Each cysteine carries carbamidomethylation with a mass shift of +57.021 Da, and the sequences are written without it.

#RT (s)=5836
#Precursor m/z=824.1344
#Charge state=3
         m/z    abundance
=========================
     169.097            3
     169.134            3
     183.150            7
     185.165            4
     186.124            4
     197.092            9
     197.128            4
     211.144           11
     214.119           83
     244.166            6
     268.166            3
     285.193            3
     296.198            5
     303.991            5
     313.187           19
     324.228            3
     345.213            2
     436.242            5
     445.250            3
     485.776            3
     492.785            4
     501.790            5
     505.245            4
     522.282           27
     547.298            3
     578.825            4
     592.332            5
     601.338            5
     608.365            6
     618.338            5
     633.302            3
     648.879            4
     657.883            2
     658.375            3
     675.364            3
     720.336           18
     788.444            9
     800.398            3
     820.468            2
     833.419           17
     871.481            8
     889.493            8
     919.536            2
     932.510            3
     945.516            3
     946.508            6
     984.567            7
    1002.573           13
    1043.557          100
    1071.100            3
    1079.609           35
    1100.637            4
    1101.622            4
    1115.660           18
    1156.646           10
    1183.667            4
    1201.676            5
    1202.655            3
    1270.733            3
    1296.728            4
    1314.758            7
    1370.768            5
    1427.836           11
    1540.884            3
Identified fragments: internal-VP-CO = 169.134, internal-IP-CO = 183.150, a2 = 186.124, b2-NH3 = 197.092, internal-VP = 197.128, internal-IP = 211.144, b2 = 214.119, y2 = 244.166, a3 = 285.193, internal-VPV = 296.198, b3 = 313.187, internal-IIP = 324.228, y3 = 345.213, y4 = 505.245, y9++ = 522.282, internal-PVVGGH = 547.298, y10++ = 578.825, b13-H2O++ = 592.332, b13++ = 601.338, y5 = 633.302, b14-H2O++ = 648.879, b14++ = 657.883, y6 = 720.336, y7 = 833.419, y8 = 946.508, y9 = 1043.557, y21-NH3++ = 1071.100, y21++ = 1079.609, b12 = 1100.637, y10 = 1156.646, b13-H2O = 1183.667, b13 = 1201.676, b14-H2O = 1296.728, b14 = 1314.758, y12 = 1370.768, b15 = 1427.836, y14 = 1540.884
Call: VNVPVVGGHAGITIIPLISQCTPK
Chance of being right: 0.99
Modifications: only the fixed ones | Calculated monoisotopic mass: 2469.3778 Da | Precursor mass error: +1.5 ppm | Bonds covered: 14 of 23 | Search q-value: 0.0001 | Protein match: Malate dehydrogenase (mdh2, Q7T334) | Observed mass: 2469.381 Da

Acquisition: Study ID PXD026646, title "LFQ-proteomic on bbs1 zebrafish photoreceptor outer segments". The sample comes from Danio rerio. Study of the role of Bbs1/BBSome in zebrafish photoreceptor outer segment protein composition. Outer segments were mechanically isolated and sucrose-gradient enriched from adult (5 month) zygotic bbs1 mutants and wild-type sibling controls (4 pooled samples each) and analysed by label-free quantitative proteomics. Sample details: material: photoreceptor outer segments (retina); genotype: bbs1 knockout; time: adult, 5 months; extract: sucrose gradient enriched outer segments. Proteolytic enzyme: trypsin. Spectra from Q Exactive HF, fragmentation method HCD.